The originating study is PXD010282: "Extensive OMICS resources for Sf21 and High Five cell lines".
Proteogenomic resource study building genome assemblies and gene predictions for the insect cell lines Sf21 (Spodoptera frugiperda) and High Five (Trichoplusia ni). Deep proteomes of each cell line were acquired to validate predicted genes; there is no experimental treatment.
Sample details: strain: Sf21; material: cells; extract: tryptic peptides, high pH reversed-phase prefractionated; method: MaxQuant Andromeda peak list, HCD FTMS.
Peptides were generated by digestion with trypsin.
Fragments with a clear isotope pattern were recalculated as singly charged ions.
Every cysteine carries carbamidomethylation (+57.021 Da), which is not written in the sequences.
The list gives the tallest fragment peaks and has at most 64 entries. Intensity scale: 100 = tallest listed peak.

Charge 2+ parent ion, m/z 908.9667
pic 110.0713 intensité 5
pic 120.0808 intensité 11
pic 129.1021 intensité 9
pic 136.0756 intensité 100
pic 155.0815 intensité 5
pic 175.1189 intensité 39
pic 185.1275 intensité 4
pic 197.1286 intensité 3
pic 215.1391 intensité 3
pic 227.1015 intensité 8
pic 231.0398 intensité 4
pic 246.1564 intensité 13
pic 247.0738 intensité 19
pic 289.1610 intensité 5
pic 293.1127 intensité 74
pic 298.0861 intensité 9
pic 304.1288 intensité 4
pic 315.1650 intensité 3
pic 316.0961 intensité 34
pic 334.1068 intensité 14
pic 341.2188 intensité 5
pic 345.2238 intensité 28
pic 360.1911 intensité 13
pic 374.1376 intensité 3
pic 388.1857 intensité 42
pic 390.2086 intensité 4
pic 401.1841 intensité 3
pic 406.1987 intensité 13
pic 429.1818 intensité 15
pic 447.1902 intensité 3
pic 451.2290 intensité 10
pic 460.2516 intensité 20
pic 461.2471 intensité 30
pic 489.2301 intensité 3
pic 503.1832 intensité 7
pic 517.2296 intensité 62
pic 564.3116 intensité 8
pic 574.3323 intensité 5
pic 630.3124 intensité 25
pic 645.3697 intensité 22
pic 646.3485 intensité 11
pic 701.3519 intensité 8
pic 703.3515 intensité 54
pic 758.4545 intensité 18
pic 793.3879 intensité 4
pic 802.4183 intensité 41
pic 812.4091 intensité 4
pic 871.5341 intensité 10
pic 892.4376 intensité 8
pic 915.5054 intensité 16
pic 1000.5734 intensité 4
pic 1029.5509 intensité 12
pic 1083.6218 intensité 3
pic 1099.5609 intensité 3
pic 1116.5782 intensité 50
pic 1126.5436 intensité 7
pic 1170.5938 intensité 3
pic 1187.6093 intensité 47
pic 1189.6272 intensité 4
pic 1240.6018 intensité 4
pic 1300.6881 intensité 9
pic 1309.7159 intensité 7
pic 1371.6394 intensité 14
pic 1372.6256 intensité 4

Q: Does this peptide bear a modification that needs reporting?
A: Yep: cyclisation to pyroglutamate on the N-terminus.

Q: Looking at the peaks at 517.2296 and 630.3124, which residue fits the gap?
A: The step is 113.0828; leucine or isoleucine (L/I) has residue mass 113.0841 and matches it.

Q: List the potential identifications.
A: {"[-17.0265]-QLYELASNIVGWDVAR": "99%"}

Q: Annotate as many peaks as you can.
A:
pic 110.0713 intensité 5 [none]
pic 120.0808 intensité 11 [none]
pic 129.1021 intensité 9 [none]
pic 136.0756 intensité 100 [imm. Y]
pic 155.0815 intensité 5 [none]
pic 175.1189 intensité 39 [y1]
pic 185.1275 intensité 4 [internal LA]
pic 197.1286 intensité 3 [a2]
pic 215.1391 intensité 3 [none]
pic 227.1015 intensité 8 [none]
pic 231.0398 intensité 4 [none]
pic 246.1564 intensité 13 [y2]
pic 247.0738 intensité 19 [none]
pic 289.1610 intensité 5 [none]
pic 293.1127 intensité 74 [internal YE]
pic 298.0861 intensité 9 [none]
pic 304.1288 intensité 4 [none]
pic 315.1650 intensité 3 [internal SNI]
pic 316.0961 intensité 34 [none]
pic 334.1068 intensité 14 [none]
pic 341.2188 intensité 5 [none]
pic 345.2238 intensité 28 [y3]
pic 360.1911 intensité 13 [a3]
pic 374.1376 intensité 3 [none]
pic 388.1857 intensité 42 [b3]
pic 390.2086 intensité 4 [none]
pic 401.1841 intensité 3 [internal WDV]
pic 406.1987 intensité 13 [internal LYE]
pic 429.1818 intensité 15 [none]
pic 447.1902 intensité 3 [none]
pic 451.2290 intensité 10 [none]
pic 460.2516 intensité 20 [y4]
pic 461.2471 intensité 30 [none]
pic 489.2301 intensité 3 [a4]
pic 503.1832 intensité 7 [none]
pic 517.2296 intensité 62 [b4]
pic 564.3116 intensité 8 [none]
pic 574.3323 intensité 5 [none]
pic 630.3124 intensité 25 [b5]
pic 645.3697 intensité 22 [none]
pic 646.3485 intensité 11 [none]
pic 701.3519 intensité 8 [b6]
pic 703.3515 intensité 54 [y6]
pic 758.4545 intensité 18 [none]
pic 793.3879 intensité 4 [none]
pic 802.4183 intensité 41 [y7]
pic 812.4091 intensité 4 [none]
pic 871.5341 intensité 10 [none]
pic 892.4376 intensité 8 [none]
pic 915.5054 intensité 16 [y8]
pic 1000.5734 intensité 4 [none]
pic 1029.5509 intensité 12 [y9]
pic 1083.6218 intensité 3 [none]
pic 1099.5609 intensité 3 [y10-NH3]
pic 1116.5782 intensité 50 [y10]
pic 1126.5436 intensité 7 [none]
pic 1170.5938 intensité 3 [y11-NH3]
pic 1187.6093 intensité 47 [y11]
pic 1189.6272 intensité 4 [none]
pic 1240.6018 intensité 4 [none]
pic 1300.6881 intensité 9 [y12]
pic 1309.7159 intensité 7 [none]
pic 1371.6394 intensité 14 [none]
pic 1372.6256 intensité 4 [none]